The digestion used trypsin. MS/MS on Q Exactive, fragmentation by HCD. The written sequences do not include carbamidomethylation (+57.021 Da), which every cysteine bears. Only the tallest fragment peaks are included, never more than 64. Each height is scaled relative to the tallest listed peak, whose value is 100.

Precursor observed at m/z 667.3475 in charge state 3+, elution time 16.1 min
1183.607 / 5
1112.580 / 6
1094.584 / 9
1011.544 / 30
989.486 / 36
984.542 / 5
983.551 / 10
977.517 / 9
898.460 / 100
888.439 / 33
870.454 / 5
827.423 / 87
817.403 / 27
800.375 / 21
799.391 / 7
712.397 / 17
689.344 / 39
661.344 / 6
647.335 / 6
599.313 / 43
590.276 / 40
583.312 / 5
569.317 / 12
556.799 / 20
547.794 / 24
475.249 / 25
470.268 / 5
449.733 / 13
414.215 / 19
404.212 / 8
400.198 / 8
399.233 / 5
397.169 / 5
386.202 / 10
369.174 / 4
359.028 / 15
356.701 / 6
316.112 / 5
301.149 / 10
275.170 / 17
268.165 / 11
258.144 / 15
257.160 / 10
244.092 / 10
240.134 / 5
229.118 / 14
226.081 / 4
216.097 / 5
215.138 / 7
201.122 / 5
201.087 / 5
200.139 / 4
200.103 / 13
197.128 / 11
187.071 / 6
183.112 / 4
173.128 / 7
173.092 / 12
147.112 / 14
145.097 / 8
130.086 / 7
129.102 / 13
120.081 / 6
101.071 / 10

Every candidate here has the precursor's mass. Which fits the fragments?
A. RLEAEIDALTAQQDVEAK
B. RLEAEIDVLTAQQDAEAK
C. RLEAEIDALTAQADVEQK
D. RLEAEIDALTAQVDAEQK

D; RLEAEIDALTAQVDAEQK.

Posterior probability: 99%
Annotated peaks:
147.112	y1 +K
275.170	y2 +Q
404.212	y3 +E
475.249	y4 +A
590.276	y5 +D
689.344	y6 +V
817.403	y7 +Q
888.439	y8 +A
989.486	y9 +T
399.233	b3 +RLE
470.268	b4 +A
599.313	b5 +E
712.397	b6 +I
356.701	b6(2+)
827.423	b7 +D
414.215	b7(2+)
898.460	b8 +A
449.733	b8(2+)
1011.544	b9 +L
1112.580	b10 +T
556.799	b10(2+)
129.102	y1-H2O
130.086	y1-NH3
257.160	y2-H2O
258.144	y2-NH3
386.202	y3-H2O
799.391	y7-H2O
800.375	y7-NH3
400.198	y7-H2O(2+)
1094.584	b10-H2O
547.794	b10-H2O(2+)
583.312	b11-H2O(2+)
647.335	b12-H2O(2+)
983.551	a9
661.344	parent-H2O(3+)
145.097	int(TA-CO)
173.092	int(TA)
187.071	int(DA)
197.128	int(LT-H2O)
200.103	int(AQ)
201.087	int(EA)
201.122	int(ID-CO)
215.138	int(LT)
229.118	int(ID)
301.149	int(TAQ)
316.112	int(DAE)
101.071	immonium Q